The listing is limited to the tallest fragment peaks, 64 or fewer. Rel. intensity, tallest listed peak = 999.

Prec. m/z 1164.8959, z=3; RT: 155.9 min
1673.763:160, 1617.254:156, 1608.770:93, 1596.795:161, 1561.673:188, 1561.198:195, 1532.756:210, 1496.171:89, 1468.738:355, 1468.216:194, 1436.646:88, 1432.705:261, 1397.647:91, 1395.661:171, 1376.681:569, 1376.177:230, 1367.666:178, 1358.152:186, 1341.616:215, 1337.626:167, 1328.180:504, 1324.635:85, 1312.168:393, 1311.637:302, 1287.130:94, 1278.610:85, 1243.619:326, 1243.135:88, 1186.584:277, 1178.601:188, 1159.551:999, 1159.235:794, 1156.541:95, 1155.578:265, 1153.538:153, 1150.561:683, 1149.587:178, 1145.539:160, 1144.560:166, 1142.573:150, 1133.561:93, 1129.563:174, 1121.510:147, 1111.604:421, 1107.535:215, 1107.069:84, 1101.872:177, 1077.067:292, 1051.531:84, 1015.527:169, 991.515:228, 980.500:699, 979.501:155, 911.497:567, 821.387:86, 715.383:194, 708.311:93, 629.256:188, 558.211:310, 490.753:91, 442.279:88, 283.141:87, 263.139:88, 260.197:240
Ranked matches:
  (+43.01)-EQQEAIEHIDEVQNEIDRLNEQASEEILK (confidence 90%)
Mods: carbamylation on the N-terminus
Theoretical neutral mass: 3491.6652 Da
Precursor error: +0.2 ppm
Bonds covered: 12 of 28
From protein: Protein SET (SET, Q01105)
Taxon: Homo sapiens
Order taken from the database: E1-Q2, D10-D17, R18-E25, E26-I27
Assignments: 260.197 -> y2, 715.383 -> y12^2+, 1186.584 -> y20^2+, 1243.135 -> y21^2+, 1311.637 -> y22^2+, 1376.177 -> y23^2+, 1432.705 -> y24^2+, 1468.216 -> y25^2+, 1532.756 -> y26^2+, 1596.795 -> y27^2+, 558.211 -> b4, 629.256 -> b5, 1121.510 -> b9, 1496.171 -> b25^2+, 1617.254 -> b27^2+, 1673.763 -> b28^2+, 1142.573 -> y10-H2O, 1367.666 -> y23-NH3^2+, 1159.235 -> precursor-NH3^3+, 1376.681 -> y23^2+ 13C

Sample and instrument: The biological material was derived from Homo sapiens. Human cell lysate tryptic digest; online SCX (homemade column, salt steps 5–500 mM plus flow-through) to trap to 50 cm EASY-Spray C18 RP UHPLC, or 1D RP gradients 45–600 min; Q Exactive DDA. The sample: run type: fraction series; material: cell lysate tryptic digest; method: 2D SCX-RP UHPLC-MS/MS, long gradients; fraction: SCX 50 mM salt step. Proteins were digested with trypsin. Fragmentation = HCD.